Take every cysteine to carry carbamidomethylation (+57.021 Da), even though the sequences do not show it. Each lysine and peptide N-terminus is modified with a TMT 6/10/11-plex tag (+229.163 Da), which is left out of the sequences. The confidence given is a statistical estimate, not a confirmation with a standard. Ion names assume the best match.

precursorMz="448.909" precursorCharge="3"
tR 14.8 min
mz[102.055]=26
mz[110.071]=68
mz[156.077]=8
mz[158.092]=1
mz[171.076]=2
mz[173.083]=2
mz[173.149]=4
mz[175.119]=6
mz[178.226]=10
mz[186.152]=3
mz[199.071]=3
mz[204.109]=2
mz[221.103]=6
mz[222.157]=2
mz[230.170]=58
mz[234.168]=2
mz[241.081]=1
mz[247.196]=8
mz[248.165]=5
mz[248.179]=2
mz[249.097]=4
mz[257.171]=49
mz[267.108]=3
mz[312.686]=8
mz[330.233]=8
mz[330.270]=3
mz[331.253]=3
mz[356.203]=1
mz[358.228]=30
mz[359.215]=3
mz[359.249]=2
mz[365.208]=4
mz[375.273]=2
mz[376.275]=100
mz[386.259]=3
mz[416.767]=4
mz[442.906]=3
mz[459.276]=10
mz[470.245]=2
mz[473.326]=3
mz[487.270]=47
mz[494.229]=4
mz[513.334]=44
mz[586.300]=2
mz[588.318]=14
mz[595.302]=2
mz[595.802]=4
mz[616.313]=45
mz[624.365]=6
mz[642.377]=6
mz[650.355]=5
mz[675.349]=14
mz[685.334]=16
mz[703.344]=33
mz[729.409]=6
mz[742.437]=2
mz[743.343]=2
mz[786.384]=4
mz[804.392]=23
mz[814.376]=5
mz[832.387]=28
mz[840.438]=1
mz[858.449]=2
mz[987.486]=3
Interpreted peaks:
  376.275 y1 +K
  513.334 y2 +H
  257.171 y2^2
  642.377 y3 +E
  729.409 y4 +S
  365.208 y4^2
  858.449 y5 +E
  987.486 y6 +E
  358.228 b1 +Q
  487.270 b2 +E
  616.313 b3 +E
  703.344 b4 +S
  832.387 b5 +E
  359.249 y1-NH3
  624.365 y3-H2O
  312.686 y3-H2O^2
  356.203 y4-H2O^2
  840.438 y5-H2O
  470.245 b2-NH3
  685.334 b4-H2O
  814.376 b5-H2O
  330.233 a1
  459.276 a2
  588.318 a3
  675.349 a4
  804.392 a5
  442.906 precursor-H2O^3
  249.097 int EH-H2O
  267.108 int EH
  102.055 imm(E)
  110.071 imm(H)
  230.170 intact tag
Sequence: QEESEHK
Confidence: 99%
Mods: only the fixed ones
Formula: C51[13C]8H95N13[15N]2O20
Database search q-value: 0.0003

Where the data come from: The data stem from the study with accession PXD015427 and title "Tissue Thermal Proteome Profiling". The specimen is from Rattus norvegicus. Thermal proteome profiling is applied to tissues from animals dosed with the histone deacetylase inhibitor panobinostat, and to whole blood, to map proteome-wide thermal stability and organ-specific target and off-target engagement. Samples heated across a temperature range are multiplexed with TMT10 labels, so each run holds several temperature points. Proteolysis was carried out with trypsin. The measurements used Q Exactive as the mass spectrometer and HCD for fragmentation.